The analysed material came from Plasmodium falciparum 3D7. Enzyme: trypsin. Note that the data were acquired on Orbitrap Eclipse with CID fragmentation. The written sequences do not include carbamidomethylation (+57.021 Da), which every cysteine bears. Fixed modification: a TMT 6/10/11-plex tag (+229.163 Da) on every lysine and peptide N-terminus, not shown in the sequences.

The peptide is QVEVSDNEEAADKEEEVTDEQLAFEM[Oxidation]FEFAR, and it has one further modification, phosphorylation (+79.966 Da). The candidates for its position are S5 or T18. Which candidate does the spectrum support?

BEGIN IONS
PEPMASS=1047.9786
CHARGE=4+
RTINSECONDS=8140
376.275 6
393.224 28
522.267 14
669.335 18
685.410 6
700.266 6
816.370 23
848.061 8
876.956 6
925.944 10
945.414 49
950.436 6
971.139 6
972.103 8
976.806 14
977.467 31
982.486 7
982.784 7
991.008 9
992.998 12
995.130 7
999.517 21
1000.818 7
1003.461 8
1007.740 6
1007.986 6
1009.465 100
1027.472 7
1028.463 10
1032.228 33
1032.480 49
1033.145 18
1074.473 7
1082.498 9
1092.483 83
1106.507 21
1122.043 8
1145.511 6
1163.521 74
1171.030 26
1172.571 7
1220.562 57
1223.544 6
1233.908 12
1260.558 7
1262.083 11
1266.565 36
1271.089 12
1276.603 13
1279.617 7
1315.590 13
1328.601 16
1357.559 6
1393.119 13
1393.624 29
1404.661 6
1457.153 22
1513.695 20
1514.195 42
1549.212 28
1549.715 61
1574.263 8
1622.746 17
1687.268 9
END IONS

Judged by b13^2 at 977.467, b16^2 at 1171.030 and b17^2 at 1220.562, the fit is to S5 and not to T18. The peptide is QVEVS[Phospho]DNEEAADKEEEVTDEQLAFEM[Oxidation]FEFAR, with the modification on S5.

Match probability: 0.99
Labelled peaks: 1092.483 (y8), 1163.521 (y9), 1549.715 (b23^2 M+1), 1220.562 (b17^2), 945.414 (y7), 1514.195 (b22^2 M+1), 977.467 (b13^2), 1393.624 (b20^2 M+1), 393.224 (y3), 1549.212 (b23^2), 1171.030 (b16^2), 816.370 (y6), 1457.153 (b21^2), 1106.507 (b15^2), 1513.695 (b22^2), 669.335 (y5), 1622.746 (b24^2), 1328.601 (b19^2), 522.267 (y4), 1276.603 (y10), 1393.119 (b20^2), 1271.089 (b18^2), 992.998 (b14-H3PO4^2), 1262.083 (b18-H2O^2), 1687.268 (b25^2), 1122.043 (b16-H3PO4^2), 1074.473 (y8-H2O), 1279.617 (b19-H3PO4^2), 685.410 (b4), 1145.511 (y9-H2O), 1404.661 (y11)